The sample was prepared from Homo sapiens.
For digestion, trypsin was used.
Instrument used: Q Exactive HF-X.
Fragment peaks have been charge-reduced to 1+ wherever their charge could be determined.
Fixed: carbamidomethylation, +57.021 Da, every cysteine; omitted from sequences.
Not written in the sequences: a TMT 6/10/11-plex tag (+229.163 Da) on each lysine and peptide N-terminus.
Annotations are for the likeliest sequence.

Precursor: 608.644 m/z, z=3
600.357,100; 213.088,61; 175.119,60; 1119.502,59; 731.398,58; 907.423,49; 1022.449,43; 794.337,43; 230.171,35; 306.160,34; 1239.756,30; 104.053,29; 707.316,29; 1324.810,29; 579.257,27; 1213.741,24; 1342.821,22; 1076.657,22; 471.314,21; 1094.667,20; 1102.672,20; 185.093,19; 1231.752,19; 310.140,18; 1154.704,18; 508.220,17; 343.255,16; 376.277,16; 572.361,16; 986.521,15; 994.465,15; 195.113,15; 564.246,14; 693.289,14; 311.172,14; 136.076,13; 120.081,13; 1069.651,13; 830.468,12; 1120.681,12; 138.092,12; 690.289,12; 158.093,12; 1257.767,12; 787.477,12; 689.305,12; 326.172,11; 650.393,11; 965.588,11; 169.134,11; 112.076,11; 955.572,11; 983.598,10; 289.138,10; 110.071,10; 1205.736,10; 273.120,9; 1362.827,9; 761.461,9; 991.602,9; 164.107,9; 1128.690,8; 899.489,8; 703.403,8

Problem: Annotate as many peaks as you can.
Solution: {"b3+": 600.357, "y1+": 175.119, "b4+": 731.398, "whole tag": 230.171, "Imm-M": 104.053, "y6+": 707.316, "y5+": 579.257, "b2+": 471.314, "y4+": 508.220, "b1+": 343.255, "a3+": 572.361, "b7-H2O+": 986.521, "y9+": 994.465, "b5+": 830.468, "y6-NH3+": 690.289, "y1-NH3+": 158.093, "y6-H2O+": 689.305, "y2-NH3+": 273.120, "b6-H2O+": 899.489, "a4+": 703.403}

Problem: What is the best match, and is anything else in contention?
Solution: LQEMVSSIQASMDR [0.99]

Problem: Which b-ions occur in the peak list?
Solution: b1, b2, b3, b4 and b5.

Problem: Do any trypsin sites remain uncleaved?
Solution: It has none.

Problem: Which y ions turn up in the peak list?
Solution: y1, y4, y5, y6 and y9.